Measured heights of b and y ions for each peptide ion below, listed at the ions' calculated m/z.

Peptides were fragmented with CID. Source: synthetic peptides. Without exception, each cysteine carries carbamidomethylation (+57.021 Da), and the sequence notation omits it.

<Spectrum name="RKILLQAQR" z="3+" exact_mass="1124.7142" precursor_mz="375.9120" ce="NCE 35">
<mz_values>175.119 199.647 251.640 256.189 285.203 303.178 308.182 312.731 364.724 398.287 412.279 421.266 476.309 485.314 502.273 511.371 615.357 624.456</mz_values>
<intensity_values>69 16 4 14 8 25 14 41 24 25 6 4 4 31 100 31 16 14</intensity_values>
<assignment>"y1" "b3 2+" "y4 2+" "b4 2+" "b2" "y2" "y5 2+" "b5 2+" "y6 2+" "b3" "b7 2+" "y7 2+" "b8 2+" "y8 2+" "y4" "b4" "y5" "b5"</assignment>
</Spectrum>

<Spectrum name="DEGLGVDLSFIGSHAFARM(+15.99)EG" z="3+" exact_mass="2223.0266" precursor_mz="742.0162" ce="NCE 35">
<mz_values>245.077 302.098 415.182 472.204 539.740 571.272 596.282 669.817 686.299 713.333 714.344 769.875 827.388 876.922 905.433 961.975 990.486</mz_values>
<intensity_values>4 9 5 2 2 3 1 2 2 6 5 4 32 14 100 7 42</intensity_values>
<assignment>"b2" "b3" "b4" "b5" "y10 2+" "b6" "y11 2+" "y12 2+" "b7" "y13 2+" "b14 2+" "y14 2+" "y15 2+" "y16 2+" "y17 2+" "y18 2+" "y19 2+"</assignment>
</Spectrum>

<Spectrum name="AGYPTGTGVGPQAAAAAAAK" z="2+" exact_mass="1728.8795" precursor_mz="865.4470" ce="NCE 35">
<mz_values>289.187 360.224 431.261 502.298 513.291 547.251 573.336 620.836 644.373 648.299 705.320 719.886 801.418 804.389 869.484 926.505 1025.574 1082.595 1157.559 1183.643 1228.596 1240.664 1299.633 1341.712 1370.670 1438.765 1441.707 1512.744</mz_values>
<intensity_values>1 1 2 3 3 2 2 2 2 4 1 100 15 11 2 54 7 23 1 6 1 6 1 3 1 2 2 1</intensity_values>
<assignment>"y3" "y4" "y5" "y6" "y12 2+" "b6" "y7" "y15 2+" "y8" "b7" "b8" "y17 2+" "y18 2+" "b9" "y10" "y11" "y12" "y13" "b13" "y14" "b14" "y15" "b15" "y16" "b16" "y17" "b17" "b18"</assignment>
</Spectrum>

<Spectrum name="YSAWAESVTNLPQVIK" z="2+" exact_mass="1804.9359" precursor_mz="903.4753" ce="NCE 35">
<mz_values>260.197 359.265 487.324 508.219 549.830 579.256 584.377 697.461 708.299 742.909 778.428 795.331 811.504 821.944 894.399 912.551 995.447 1011.620 1098.652 1109.490 1222.574 1227.694 1298.731 1447.685 1484.811 1546.754 1642.880 1659.838</mz_values>
<intensity_values>1 4 2 3 1 5 100 24 10 8 5 3 23 2 17 45 3 12 30 6 47 21 19 3 1 8 5 13</intensity_values>
<assignment>"y2" "y3" "y4" "b4" "y10 2+" "b5" "y5" "y6" "b6" "y13 2+" "y14 2+" "b7" "y7" "y15 2+" "b8" "y8" "b9" "y9" "y10" "b10" "b11" "y11" "y12" "b13" "y13" "b14" "y15" "b15"</assignment>
</Spectrum>

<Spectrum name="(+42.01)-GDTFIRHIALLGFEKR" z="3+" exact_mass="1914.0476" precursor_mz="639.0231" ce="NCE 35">
<mz_values>303.214 316.114 318.677 375.219 432.257 435.217 463.182 467.279 491.759 523.821 527.277 576.266 579.325 583.819 592.351 668.872 670.401 726.944 732.367 742.406 749.430 800.478 806.928 851.002 862.515 869.426 870.975 933.552 982.510 1046.636 1053.548 1166.632 1279.716</mz_values>
<intensity_values>31 2 3 3 7 32 3 7 46 6 92 2 10 100 3 16 7 13 9 2 34 13 36 5 27 29 21 28 5 1 4 4 2</intensity_values>
<assignment>"y2" "b3" "y5 2+" "y6 2+" "y3" "b7 2+" "b4" "y8 2+" "b8 2+" "y9 2+" "b9 2+" "b5" "y4" "b10 2+" "y10 2+" "b12 2+" "y11 2+" "y12 2+" "b6" "b13 2+" "y6" "y13 2+" "b14 2+" "y14 2+" "y7" "b7" "b15 2+" "y8" "b8" "y9" "b9" "b10" "b11"</assignment>
</Spectrum>

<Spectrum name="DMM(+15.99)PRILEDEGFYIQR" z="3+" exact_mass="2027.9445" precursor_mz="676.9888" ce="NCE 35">
<mz_values>247.075 290.166 303.178 363.700 392.211 394.110 416.262 437.220 456.732 501.741 514.246 559.254 578.767 579.325 623.776 635.309 647.264 652.286 725.821 726.393 760.348 769.902 783.415 807.352 818.428 863.894 873.432 891.946 912.457 927.924 957.466 1002.475 1027.484 1117.502 1156.527 1246.544 1303.566 1450.634</mz_values>
<intensity_values>4 1 20 7 5 12 49 8 5 18 4 18 8 99 90 8 6 55 74 100 7 4 73 63 85 39 14 57 12 36 1 10 12 7 4 5 6 2</intensity_values>
<assignment>"b2" "y4 2+" "y2" "y5 2+" "y6 2+" "b3" "y3" "b7 2+" "y7 2+" "b8 2+" "y8 2+" "b9 2+" "y9 2+" "y4" "b10 2+" "y10 2+" "b5" "b11 2+" "b12 2+" "y5" "b6" "y12 2+" "y6" "b13 2+" "y13 2+" "b14 2+" "b7" "y14 2+" "y7" "b15 2+" "y15 2+" "b8" "y8" "b9" "y9" "b10" "b11" "b12"</assignment>
</Spectrum>

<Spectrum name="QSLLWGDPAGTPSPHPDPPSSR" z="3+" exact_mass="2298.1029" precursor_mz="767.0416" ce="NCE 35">
<mz_values>272.148 329.182 442.266 446.236 495.244 538.760 543.289 587.286 628.345 637.810 658.315 666.321 685.367 701.839 750.365 755.368 800.394 807.879 836.390 878.918 892.427 927.444 929.429 985.971 1019.487 1042.513 1063.003 1086.029 1126.553 1173.565</mz_values>
<intensity_values>1 5 9 2 4 4 57 11 7 5 3 8 3 3 75 33 12 10 100 17 2 2 64 27 8 8 10 2 3 2</intensity_values>
<assignment>"y5 2+" "b3" "b4" "y4" "y9 2+" "y10 2+" "y5" "y11 2+" "b5" "y12 2+" "y6" "y13 2+" "b6" "y14 2+" "y15 2+" "y7" "b7" "y16 2+" "y17 2+" "b17 2+" "y8" "b18 2+" "y18 2+" "y19 2+" "b20 2+" "y20 2+" "b21 2+" "y21 2+" "b11" "y11"</assignment>
</Spectrum>

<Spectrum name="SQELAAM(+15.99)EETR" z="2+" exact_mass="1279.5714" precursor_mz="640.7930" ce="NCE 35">
<mz_values>216.098 276.167 345.140 405.209 412.184 458.225 529.262 533.248 534.252 597.277 600.299 681.287 747.334 752.324 823.361 876.377 936.445 1005.419 1065.488 1106.467</mz_values>
<intensity_values>23 14 29 11 2 26 29 5 27 2 16 40 11 99 100 7 46 14 55 6</intensity_values>
<assignment>"b2" "y2" "b3" "y3" "y7 2+" "b4" "b5" "y9 2+" "y4" "y10 2+" "b6" "y5" "b7" "y6" "y7" "b8" "y8" "b9" "y9" "b10"</assignment>
</Spectrum>

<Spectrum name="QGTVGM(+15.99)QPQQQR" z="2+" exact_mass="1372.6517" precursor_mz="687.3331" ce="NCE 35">
<mz_values>287.135 303.178 386.203 431.236 466.224 494.735 544.269 559.295 590.260 594.793 623.304 656.347 718.319 784.406 931.441 943.430 988.463 1071.489 1087.531 1188.579 1199.547</mz_values>
<intensity_values>1 11 2 13 3 16 12 3 6 10 4 100 5 26 6 2 30 2 4 1 2</intensity_values>
<assignment>"b3" "y2" "b4" "y3" "y7 2+" "y8 2+" "y9 2+" "y4" "b6" "y10 2+" "y11 2+" "y5" "b7" "y6" "y7" "b9" "y8" "b10" "y9" "y10" "b11"</assignment>
</Spectrum>